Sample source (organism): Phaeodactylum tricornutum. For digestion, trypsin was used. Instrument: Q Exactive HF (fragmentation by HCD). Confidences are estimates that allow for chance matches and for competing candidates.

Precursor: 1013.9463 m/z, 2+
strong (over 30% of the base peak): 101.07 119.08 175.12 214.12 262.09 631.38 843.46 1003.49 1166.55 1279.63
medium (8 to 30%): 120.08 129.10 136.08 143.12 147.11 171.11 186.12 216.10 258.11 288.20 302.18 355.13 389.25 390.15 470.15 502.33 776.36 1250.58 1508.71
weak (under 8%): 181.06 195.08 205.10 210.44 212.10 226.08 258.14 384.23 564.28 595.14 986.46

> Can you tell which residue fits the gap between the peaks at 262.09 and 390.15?
Gap 128.06: glutamine (Q), residue mass 128.06.

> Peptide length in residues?
Its length is 16 residues.

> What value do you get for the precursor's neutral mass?
From (m/z − 1.00728) × 2 we get 2025.878 Da.

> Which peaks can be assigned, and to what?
[(175.12, "y1 +R"), (288.20, "y2 +L"), (389.25, "y3 +T"), (502.33, "y4 +L"), (631.38, "y5 +E"), (843.46, "y7 +PD"), (1003.49, "y8 +C(+57.02)"), (1166.55, "y9 +Y"), (1279.63, "y10 +L"), (1508.71, "y12 +ND"), (262.09, "b2 +TC(+57.02)"), (390.15, "b3 +Q"), (986.46, "y8-NH3"), (258.11, "internal QE"), (101.07, "imm Q"), (136.08, "imm Y")]

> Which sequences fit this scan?
TC(+57.02)QENDLYC(+57.02)PDELTLR
ID confidence: almost certain
Competing matches: -

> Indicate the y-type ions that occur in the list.
y1, y2, y3, y4, y5, y7, y8, y9, y10 and y12.

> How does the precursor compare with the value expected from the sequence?
+0.4 ppm, based on a calculated m/z of 1013.9459.